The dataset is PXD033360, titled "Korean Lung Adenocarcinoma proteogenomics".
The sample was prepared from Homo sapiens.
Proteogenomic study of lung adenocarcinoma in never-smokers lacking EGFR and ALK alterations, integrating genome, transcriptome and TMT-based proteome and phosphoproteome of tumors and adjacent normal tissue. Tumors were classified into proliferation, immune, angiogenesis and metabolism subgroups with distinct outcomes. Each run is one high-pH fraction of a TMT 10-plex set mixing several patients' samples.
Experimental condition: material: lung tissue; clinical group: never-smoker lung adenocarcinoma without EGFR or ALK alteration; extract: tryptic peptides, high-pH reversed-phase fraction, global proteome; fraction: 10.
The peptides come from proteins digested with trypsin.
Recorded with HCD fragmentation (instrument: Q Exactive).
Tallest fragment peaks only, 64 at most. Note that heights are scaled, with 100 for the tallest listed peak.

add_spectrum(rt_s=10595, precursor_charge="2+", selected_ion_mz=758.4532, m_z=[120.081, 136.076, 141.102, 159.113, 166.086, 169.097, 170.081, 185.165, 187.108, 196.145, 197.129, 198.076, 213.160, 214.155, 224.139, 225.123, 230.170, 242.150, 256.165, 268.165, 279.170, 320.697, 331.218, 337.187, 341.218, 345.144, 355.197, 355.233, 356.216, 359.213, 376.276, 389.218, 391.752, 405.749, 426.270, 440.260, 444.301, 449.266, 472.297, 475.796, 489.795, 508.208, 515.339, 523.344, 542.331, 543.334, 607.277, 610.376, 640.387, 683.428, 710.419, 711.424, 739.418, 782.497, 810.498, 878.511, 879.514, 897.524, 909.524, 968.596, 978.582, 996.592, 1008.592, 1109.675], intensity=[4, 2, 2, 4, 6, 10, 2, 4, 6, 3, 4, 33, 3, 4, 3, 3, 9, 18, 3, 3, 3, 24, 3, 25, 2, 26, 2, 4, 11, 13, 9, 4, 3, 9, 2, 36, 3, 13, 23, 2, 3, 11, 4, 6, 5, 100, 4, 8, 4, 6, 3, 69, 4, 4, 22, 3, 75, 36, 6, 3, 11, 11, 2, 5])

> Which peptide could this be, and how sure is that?
[+229.1629]-ELAPAVSVLQLF [secure]

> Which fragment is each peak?
y1	166.086
y2	279.170
b1	359.213
b2	472.297
b3	543.334
b4	640.387
b5	711.424
b6	810.498
b7	897.524
b8	996.592
b9	1109.675
y3-H2O	389.218
b7-H2O	879.514
b8-H2O	978.582
a1	331.218
a2	444.301
a3	515.339
a5	683.428
a6	782.497
a8	968.596
internal-AP-CO	141.102
internal-VS-CO	159.113
internal-AP	169.097
internal-VL-CO	185.165
internal-VS	187.108
internal-VL	213.160
internal-LQ-CO	214.155
internal-LQ	242.150
internal-PAV	268.165
internal-VLQ	341.218
internal-PAVS	355.197
internal-LQL	355.233
immonium F	120.081
tag ion	230.170

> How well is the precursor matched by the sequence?
The theoretical m/z is 758.4528, which gives an error of +0.5 ppm.

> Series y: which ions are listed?
y1 and y2.